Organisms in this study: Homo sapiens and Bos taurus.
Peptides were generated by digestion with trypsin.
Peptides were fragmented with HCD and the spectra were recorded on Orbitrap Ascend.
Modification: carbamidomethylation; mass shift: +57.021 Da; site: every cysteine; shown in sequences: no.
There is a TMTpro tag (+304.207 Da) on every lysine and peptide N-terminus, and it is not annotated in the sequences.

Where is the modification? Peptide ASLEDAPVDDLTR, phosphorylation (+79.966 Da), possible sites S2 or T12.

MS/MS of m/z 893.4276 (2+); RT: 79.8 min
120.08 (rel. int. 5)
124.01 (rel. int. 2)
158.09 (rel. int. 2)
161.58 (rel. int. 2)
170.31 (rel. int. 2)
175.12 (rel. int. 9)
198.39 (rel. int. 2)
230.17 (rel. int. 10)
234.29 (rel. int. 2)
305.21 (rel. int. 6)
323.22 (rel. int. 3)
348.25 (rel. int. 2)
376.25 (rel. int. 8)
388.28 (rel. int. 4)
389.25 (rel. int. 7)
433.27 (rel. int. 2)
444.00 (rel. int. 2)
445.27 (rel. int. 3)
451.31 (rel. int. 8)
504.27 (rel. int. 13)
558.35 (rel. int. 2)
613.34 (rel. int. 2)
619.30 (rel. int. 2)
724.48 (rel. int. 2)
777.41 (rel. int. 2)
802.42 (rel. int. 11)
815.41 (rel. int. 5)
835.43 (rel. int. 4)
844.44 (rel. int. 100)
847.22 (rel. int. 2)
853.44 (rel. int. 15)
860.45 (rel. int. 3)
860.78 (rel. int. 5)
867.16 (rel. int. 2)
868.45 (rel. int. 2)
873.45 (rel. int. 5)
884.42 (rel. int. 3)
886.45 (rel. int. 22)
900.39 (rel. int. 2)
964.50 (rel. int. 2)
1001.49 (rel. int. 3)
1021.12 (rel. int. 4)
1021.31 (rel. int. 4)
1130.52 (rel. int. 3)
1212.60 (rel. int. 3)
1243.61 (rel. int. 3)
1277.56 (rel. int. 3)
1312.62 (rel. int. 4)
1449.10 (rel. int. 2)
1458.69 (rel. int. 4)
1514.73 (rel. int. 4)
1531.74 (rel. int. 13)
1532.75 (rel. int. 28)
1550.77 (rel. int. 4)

Agreement with y3 at 389.25, y4 at 504.27 and y8 at 886.45 is found for S2 but not for T12. The site is S2, and the peptide is written AS[Phospho]LEDAPVDDLTR.

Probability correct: 99%
Peak identities:
m/z 158.09: y1-NH3
m/z 175.12: y1
m/z 305.21: intact tag
m/z 348.25: a1
m/z 376.25: b1
m/z 389.25: y3
m/z 445.27: b2-H3PO4
m/z 504.27: y4
m/z 558.35: b3-H3PO4
m/z 619.30: y5
m/z 802.42: b5-H3PO4
m/z 815.41: y7
m/z 844.44: p-H3PO4++
m/z 868.45: y8-H2O
m/z 873.45: b6-H3PO4
m/z 884.42: p-H2O++
m/z 886.45: y8
m/z 900.39: b5
m/z 1001.49: y9
m/z 1130.52: y10
m/z 1243.61: y11
m/z 1312.62: y12-H3PO4